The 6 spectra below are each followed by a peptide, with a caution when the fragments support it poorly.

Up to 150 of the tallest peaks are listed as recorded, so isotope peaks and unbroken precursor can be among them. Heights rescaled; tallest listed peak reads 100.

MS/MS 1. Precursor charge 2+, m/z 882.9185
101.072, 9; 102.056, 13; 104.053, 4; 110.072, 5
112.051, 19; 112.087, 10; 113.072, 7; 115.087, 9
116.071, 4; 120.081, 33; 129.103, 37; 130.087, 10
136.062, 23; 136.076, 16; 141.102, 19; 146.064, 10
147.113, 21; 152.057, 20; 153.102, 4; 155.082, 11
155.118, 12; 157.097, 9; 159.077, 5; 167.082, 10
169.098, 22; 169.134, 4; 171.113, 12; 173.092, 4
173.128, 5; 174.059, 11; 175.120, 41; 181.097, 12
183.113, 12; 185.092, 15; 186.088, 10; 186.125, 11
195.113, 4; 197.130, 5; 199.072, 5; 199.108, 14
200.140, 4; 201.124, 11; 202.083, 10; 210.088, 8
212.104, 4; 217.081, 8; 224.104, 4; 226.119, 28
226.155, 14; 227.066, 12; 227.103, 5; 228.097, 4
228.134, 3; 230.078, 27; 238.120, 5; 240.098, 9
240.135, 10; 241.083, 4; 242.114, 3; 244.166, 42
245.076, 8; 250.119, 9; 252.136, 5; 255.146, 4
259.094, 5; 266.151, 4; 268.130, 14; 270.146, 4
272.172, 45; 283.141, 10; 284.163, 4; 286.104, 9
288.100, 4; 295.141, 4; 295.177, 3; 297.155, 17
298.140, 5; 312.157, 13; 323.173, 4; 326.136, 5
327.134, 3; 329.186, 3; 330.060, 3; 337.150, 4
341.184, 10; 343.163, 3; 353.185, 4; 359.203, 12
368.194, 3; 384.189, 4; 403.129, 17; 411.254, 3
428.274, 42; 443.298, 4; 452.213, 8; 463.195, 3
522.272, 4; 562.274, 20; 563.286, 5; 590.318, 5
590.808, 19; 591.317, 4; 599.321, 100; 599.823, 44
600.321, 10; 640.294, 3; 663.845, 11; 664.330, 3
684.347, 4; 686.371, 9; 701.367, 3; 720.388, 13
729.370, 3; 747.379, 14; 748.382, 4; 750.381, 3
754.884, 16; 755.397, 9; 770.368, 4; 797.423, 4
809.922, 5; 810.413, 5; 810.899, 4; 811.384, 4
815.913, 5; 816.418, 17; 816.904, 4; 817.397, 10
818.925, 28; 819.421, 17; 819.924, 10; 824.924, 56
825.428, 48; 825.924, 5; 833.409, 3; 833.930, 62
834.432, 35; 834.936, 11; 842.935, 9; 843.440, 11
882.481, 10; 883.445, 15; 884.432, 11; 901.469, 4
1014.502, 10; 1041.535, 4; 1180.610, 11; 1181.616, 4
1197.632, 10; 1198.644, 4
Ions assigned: [(175.120, "y(1)"), (272.172, "y(2)"), (428.274, "y(3)"), (701.367, "y(6)"), (1197.632, "y(11)"), (599.321, "y(11)++"), (663.845, "y(12)++"), (720.388, "y(13)++"), (159.077, "b(2)"), (255.146, "y(2)-NH3"), (411.254, "y(3)-NH3"), (684.347, "y(6)-NH3"), (797.423, "y(7)-NH3"), (1180.610, "y(11)-NH3"), (590.318, "y(11)-H2O++"), (590.808, "y(11)-NH3++"), (228.097, "b(3)-H3PO4"), (341.184, "b(4)-H3PO4"), (833.930, "precursor-H3PO4++"), (297.155, "int PQA"), (384.189, "int PQAS"), (101.072, "imm Q"), (102.056, "imm E"), (112.087, "imm R-NH3"), (599.823, "y(11)++ isotope"), (600.321, "y(11)++ 2nd isotope"), (834.432, "precursor-H3PO4++ isotope"), (834.936, "precursor-H3PO4++ 2nd isotope"), (1181.616, "y(11)-NH3 isotope"), (1198.644, "y(11) isotope")]
Proposed peptide: ASS(+79.97)LEPQASLASDRPR (very likely, 85%)
Modifications: phosphorylation on S3; Chemical formula: C69H118N23O29P; Bonds covered: 8 of 15

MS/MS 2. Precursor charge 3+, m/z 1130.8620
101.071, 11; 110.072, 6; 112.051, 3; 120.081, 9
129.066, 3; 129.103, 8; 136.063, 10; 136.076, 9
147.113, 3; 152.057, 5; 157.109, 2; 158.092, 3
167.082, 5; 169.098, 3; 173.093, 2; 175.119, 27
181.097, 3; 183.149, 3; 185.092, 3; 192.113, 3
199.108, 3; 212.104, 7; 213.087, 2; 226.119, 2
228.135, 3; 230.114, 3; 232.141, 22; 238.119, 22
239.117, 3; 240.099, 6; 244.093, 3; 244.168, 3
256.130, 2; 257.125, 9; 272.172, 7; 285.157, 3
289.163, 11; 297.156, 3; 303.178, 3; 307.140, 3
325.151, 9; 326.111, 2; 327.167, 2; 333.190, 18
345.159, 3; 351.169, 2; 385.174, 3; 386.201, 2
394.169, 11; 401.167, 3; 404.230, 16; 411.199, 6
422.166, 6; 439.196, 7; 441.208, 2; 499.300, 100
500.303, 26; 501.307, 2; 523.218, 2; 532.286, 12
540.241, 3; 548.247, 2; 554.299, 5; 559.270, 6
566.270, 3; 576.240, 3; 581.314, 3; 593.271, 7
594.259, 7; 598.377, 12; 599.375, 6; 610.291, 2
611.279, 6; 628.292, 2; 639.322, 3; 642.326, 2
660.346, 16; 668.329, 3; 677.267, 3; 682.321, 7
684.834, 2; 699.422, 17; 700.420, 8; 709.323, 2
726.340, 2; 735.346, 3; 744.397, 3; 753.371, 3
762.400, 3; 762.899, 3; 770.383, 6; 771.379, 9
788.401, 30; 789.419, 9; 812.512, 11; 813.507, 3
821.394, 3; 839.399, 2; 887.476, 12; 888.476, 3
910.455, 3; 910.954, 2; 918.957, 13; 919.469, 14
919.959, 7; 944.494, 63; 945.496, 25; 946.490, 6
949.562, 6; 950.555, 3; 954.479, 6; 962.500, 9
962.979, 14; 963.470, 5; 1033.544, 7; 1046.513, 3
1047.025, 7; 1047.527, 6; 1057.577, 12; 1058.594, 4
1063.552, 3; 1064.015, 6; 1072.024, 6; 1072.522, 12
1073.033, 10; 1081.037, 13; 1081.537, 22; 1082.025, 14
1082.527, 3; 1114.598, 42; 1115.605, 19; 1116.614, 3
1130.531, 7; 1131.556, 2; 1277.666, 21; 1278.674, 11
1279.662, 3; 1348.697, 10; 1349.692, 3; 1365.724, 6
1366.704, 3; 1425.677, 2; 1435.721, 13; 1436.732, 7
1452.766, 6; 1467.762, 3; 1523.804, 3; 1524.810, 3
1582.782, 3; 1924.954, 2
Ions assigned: [(175.119, "y(1)"), (232.141, "y(2)"), (333.190, "y(3)"), (404.230, "y(4)"), (532.286, "y(5)"), (660.346, "y(6)"), (788.401, "y(7)"), (887.476, "y(8)"), (944.494, "y(9)"), (1057.577, "y(10)"), (1114.598, "y(11)"), (1277.666, "y(12)"), (1348.697, "y(13)"), (1435.721, "y(14)"), (1582.782, "y(15)"), (770.383, "b(9)"), (157.109, "y(1)-H2O"), (158.092, "y(1)-NH3"), (642.326, "y(6)-H2O"), (771.379, "y(7)-NH3"), (326.111, "b(4)-NH3"), (439.196, "b(5)-NH3"), (540.241, "b(6)-NH3"), (610.291, "b(7)-H2O"), (611.279, "b(7)-NH3"), (682.321, "b(8)-NH3"), (839.399, "b(10)-H3PO4"), (212.104, "int ATG-H2O"), (228.135, "int GLG"), (230.114, "int ATG"), (285.157, "int NGL"), (101.071, "imm Q"), (120.081, "imm F"), (136.076, "imm Y"), (888.476, "y(8) isotope"), (945.496, "y(9) isotope"), (1115.605, "y(11) isotope"), (1116.614, "y(11) 2nd isotope"), (1278.674, "y(12) isotope"), (1349.692, "y(13) isotope"), (1436.732, "y(14) isotope")]
Proposed peptide: GNNGLTAAAS(+79.97)PTTQSTQQFSAYGLGVQQQATGR (likely, 75%); GNNGLTAAASPTTQS(+79.97)TQQFSAYGLGVQQQATGR (long shot, 5%); GNNGLTAAASPT(+79.97)TQSTQQFSAYGLGVQQQATGR (long shot, 5%); GNNGLTAAASPTTQST(+79.97)QQFSAYGLGVQQQATGR (long shot, 5%)

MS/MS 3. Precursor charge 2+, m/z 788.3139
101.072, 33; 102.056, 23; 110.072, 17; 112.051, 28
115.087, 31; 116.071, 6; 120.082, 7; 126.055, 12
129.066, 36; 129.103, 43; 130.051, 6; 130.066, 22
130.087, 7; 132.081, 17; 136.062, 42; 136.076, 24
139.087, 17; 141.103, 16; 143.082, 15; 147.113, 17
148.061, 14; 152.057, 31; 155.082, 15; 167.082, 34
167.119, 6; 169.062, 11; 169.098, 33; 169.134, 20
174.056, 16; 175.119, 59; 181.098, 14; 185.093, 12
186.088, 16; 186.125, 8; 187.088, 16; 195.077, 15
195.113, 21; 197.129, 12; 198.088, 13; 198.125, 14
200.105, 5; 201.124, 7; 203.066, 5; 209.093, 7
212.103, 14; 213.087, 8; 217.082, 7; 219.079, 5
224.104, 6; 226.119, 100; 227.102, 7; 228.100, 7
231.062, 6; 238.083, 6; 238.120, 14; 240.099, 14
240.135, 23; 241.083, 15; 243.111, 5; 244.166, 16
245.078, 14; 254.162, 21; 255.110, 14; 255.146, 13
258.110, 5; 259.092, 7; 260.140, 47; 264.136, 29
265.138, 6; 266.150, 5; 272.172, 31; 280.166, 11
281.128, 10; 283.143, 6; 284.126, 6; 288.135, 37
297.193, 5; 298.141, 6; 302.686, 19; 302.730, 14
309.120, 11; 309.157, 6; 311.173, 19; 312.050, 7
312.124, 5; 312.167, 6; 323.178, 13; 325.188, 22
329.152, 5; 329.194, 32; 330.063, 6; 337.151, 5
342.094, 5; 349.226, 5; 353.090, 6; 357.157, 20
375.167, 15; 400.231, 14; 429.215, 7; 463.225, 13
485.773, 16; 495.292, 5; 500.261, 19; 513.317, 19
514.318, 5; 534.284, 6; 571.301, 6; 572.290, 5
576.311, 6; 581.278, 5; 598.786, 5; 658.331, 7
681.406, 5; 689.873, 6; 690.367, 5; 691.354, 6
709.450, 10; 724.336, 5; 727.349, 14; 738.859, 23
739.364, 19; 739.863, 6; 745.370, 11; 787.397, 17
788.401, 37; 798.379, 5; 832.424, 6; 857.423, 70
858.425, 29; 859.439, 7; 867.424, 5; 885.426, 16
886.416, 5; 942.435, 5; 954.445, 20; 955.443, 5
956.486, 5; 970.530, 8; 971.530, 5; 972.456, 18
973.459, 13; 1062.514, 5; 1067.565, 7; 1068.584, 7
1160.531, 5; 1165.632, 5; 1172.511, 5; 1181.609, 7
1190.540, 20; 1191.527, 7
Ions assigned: [(175.119, "y(1)"), (272.172, "y(2)"), (500.261, "y(5)"), (571.301, "y(6)"), (658.331, "y(7)"), (288.135, "b(2)"), (375.167, "b(3)"), (254.162, "y(2)-H2O"), (255.146, "y(2)-NH3"), (727.349, "y(8)-H3PO4"), (798.379, "y(9)-H3PO4"), (885.426, "y(10)-H3PO4"), (972.456, "y(11)-H3PO4"), (357.157, "b(3)-H2O"), (260.140, "a(2)"), (973.459, "y(11)-H3PO4 isotope")]
Proposed peptide: TWSMSSAS(+79.97)SAGGNPR (toss-up, 45%); TWSMSS(+79.97)ASSAGGNPR (toss-up, 45%)

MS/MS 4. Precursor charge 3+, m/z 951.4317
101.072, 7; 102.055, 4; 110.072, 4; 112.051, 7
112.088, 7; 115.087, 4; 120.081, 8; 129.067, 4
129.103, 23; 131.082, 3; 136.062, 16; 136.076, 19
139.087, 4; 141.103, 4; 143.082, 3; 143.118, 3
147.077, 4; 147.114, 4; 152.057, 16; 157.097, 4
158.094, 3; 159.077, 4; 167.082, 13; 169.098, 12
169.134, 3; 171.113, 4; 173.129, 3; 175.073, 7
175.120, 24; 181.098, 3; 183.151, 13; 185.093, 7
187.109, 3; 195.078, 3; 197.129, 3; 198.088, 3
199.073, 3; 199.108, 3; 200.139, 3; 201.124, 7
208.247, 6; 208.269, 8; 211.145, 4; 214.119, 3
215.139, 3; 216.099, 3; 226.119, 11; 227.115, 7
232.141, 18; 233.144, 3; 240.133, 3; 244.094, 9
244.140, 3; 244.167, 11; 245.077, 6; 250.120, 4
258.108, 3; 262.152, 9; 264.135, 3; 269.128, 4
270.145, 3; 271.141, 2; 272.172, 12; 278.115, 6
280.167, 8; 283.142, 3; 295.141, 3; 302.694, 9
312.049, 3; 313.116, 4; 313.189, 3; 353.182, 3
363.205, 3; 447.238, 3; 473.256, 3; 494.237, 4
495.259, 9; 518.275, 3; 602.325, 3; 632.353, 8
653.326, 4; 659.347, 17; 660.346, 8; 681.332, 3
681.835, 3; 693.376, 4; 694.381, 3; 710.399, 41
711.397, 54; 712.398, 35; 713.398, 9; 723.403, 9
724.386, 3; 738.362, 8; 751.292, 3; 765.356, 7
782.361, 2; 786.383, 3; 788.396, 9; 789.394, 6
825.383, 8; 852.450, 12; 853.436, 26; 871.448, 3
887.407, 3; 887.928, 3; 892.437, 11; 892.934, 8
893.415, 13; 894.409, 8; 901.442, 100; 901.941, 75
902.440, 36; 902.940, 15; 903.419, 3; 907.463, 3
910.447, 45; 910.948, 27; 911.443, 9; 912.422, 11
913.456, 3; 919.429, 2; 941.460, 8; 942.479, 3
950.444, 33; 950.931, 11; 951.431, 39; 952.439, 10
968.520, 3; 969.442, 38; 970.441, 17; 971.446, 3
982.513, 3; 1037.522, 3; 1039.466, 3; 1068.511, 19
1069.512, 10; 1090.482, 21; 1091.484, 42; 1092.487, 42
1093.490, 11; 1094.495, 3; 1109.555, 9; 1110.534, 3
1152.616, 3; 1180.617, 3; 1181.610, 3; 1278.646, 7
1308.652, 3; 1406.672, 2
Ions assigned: none made
Proposed peptide: no reliable match

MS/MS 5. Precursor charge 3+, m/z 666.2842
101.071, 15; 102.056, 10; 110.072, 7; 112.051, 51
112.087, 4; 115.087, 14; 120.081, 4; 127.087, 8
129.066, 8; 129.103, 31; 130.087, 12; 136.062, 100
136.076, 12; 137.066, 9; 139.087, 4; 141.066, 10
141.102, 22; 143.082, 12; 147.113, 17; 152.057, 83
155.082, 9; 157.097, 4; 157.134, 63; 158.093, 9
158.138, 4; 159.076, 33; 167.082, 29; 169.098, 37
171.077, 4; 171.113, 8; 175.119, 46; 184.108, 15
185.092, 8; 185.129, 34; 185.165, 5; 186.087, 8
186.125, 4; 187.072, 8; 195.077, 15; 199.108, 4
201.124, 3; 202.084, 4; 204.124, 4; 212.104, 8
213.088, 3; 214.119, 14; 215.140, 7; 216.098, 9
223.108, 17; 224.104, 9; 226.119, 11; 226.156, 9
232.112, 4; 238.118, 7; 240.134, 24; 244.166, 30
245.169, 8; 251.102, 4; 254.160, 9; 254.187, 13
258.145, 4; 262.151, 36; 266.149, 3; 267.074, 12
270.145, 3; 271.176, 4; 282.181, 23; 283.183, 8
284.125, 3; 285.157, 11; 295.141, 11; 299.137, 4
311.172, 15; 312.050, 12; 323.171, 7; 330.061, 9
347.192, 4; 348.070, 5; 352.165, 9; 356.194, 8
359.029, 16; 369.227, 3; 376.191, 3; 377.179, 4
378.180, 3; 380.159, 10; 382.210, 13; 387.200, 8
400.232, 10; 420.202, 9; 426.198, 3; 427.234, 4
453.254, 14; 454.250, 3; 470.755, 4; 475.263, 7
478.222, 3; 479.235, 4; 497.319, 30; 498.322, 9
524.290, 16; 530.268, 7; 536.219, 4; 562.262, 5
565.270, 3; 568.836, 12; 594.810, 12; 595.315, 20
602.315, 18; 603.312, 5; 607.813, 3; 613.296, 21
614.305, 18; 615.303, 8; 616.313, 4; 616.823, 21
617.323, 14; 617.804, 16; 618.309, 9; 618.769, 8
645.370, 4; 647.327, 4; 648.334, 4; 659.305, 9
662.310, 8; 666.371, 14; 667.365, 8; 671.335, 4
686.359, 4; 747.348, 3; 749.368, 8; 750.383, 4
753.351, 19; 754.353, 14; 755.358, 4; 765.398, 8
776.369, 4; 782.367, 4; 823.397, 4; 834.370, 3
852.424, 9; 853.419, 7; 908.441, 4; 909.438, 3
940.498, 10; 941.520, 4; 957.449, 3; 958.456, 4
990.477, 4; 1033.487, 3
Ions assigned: none made
Proposed peptide: unknown

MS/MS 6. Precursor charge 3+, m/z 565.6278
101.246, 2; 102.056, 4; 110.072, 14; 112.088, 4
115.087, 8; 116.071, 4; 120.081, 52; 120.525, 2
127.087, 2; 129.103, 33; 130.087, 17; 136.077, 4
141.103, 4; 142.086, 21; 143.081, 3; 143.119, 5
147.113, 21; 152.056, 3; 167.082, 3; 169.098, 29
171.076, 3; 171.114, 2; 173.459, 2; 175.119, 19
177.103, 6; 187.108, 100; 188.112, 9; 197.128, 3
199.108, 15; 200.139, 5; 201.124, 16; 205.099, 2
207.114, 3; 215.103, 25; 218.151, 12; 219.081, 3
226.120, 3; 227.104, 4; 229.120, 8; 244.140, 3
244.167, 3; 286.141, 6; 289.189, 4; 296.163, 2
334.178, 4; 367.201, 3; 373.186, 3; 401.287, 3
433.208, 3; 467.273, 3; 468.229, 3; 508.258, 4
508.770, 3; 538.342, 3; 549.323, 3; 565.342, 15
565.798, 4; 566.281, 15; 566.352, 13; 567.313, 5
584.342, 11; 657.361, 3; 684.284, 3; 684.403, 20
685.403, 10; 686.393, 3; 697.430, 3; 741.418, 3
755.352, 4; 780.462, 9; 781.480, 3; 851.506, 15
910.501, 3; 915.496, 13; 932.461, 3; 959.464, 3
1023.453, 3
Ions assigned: none made
Proposed peptide: not identified

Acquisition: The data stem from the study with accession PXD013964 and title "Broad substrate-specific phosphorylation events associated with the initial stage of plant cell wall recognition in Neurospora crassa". Source species: Neurospora crassa. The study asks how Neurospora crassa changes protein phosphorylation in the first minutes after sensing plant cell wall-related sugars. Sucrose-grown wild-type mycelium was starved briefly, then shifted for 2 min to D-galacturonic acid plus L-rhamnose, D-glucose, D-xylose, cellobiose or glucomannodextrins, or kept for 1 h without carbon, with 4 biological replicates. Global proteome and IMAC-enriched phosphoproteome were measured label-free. The digest was prepared with trypsin. The instrument used was Q Exactive.